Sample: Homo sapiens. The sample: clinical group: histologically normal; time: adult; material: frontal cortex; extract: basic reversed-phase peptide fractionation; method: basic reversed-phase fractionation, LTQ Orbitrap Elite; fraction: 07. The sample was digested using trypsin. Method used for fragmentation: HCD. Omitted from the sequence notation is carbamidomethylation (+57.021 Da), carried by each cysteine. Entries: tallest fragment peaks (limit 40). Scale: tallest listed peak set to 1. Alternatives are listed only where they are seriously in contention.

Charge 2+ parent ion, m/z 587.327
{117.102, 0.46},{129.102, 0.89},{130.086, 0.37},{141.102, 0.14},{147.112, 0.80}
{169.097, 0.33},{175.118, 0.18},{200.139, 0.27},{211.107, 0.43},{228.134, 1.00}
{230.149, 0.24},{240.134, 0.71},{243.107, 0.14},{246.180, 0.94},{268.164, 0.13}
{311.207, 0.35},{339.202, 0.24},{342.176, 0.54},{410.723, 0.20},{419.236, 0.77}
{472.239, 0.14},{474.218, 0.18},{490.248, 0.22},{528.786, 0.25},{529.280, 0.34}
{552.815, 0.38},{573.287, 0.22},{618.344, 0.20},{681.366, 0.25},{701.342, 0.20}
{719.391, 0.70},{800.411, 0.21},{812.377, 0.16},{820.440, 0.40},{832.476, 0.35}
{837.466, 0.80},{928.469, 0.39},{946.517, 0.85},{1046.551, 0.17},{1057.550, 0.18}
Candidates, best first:
* VQNITKEDVK (almost certain)
Mods: none | Calculated monoisotopic mass: 1172.6401 Da | Explained intensity: 60% | Cleavages seen: 7 of 9 | Source protein: Excitatory amino acid transporter 1 (SLC1A3, P43003) | Protein's organism: Homo sapiens | Neutral mass: 1172.639 Da
Fragment assignments:
129.102 y(1)-H2O
130.086 y(1)-NH3
147.112 y(1)
200.139 a(2)
211.107 b(2)-NH3
228.134 b(2)
230.149 int TK
243.107 int QN
246.180 y(2)
342.176 b(3)
472.239 y(4)-H2O
474.218 int TKED
490.248 y(4)
528.786 y(9)-H2O²⁺
529.280 y(9)-NH3²⁺
618.344 y(5)
719.391 y(6)
832.476 y(7)
928.469 b(8)
946.517 y(8)
1057.550 y(9)-NH3